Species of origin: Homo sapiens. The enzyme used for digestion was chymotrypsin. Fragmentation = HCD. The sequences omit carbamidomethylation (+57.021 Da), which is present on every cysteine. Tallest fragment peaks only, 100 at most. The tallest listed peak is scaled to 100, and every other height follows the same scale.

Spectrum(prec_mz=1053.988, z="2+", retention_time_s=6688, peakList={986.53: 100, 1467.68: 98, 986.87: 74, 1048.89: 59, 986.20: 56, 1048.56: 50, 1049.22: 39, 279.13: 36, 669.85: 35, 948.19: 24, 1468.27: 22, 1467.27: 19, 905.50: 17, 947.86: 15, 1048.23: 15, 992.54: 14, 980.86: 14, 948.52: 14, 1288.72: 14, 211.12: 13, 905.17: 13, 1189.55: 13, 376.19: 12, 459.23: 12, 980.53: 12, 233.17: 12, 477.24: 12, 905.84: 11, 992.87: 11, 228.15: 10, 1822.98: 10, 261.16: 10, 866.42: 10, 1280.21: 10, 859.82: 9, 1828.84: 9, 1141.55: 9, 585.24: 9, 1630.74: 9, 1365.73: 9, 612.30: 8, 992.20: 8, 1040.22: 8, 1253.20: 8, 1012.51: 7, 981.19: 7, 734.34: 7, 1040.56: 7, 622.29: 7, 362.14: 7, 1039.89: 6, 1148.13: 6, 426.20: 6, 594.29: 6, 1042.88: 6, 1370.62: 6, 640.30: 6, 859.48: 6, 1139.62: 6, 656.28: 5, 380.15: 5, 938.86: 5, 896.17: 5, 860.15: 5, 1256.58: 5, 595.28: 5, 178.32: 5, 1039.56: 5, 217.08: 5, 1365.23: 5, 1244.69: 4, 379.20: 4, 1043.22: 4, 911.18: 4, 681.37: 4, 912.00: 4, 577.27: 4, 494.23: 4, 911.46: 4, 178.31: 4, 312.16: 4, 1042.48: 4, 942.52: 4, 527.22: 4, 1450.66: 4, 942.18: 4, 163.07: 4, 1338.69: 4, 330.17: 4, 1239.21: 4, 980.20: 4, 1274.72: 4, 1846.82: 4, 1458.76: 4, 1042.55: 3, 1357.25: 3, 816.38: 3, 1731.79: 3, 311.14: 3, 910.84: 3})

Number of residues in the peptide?
Peptide length = 17 residues.

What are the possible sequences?
FLDTYPNDETTERVFPY (confident)

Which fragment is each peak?
233.17: a2 | 261.16: b2 | 279.13: y2 | 312.16: internal LDT-H2O | 330.17: internal LDT | 362.14: internal DTY-H2O | 376.19: b3 | 380.15: internal DTY | 426.20: y3 | 459.23: b4-H2O | 477.24: b4 | 612.30: a5 | 622.29: b5-H2O | 640.30: b5 | 681.37: y5 | 734.34: y12 2+ | 911.46: y7 | 1012.51: y8 | 1141.55: y9 | 1256.58: y10 | 1370.62: y11 | 1450.66: y12-NH3 | 1467.68: y12 | 1630.74: y13 | 1731.79: y14 | 1828.84: b15 | 1846.82: y15